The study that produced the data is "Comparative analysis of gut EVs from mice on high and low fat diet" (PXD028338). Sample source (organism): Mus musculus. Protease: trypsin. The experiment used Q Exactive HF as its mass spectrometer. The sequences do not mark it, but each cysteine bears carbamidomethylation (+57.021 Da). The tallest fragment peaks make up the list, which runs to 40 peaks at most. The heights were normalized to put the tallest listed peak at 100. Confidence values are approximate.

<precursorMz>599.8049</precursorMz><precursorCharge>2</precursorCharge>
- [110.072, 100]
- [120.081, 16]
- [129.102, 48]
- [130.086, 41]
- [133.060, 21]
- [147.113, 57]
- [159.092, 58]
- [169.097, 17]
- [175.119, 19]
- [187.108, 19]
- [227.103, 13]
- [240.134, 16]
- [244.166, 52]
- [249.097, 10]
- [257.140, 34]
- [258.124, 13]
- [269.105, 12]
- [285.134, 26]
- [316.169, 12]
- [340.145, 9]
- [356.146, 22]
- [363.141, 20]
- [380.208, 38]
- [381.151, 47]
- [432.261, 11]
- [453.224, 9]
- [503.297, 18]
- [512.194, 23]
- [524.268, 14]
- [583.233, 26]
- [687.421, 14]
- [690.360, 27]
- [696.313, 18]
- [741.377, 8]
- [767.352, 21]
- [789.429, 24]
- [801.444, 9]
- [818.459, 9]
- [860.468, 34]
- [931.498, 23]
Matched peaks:
Imm-H: 110.072
Imm-W: 159.092
y1: 147.113
y1-H2O: 129.102
b3: 381.151
y1-NH3: 130.086
b5: 583.233
b4: 512.194
b7: 767.352
b3-H2O: 363.141
b6: 696.313
y4: 503.297
y6: 687.421
internal AW: 258.124
internal HM: 269.105
internal MAI: 316.169
y3: 432.261
b6-NH3^2: 340.145
y7: 818.459
Candidate sequences:
1. DQHMAIAWVK: 0.99
Chemical formula: C54H83N15O14S; Monoisotopic mass: 1197.5965 Da; Bond coverage: 6 of 9; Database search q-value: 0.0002; Protein: Bile salt-activated lipase (Cel, Q64285); Protein positions: 186-195; Species: Mus musculus; Measured neutral mass: 1197.595 Da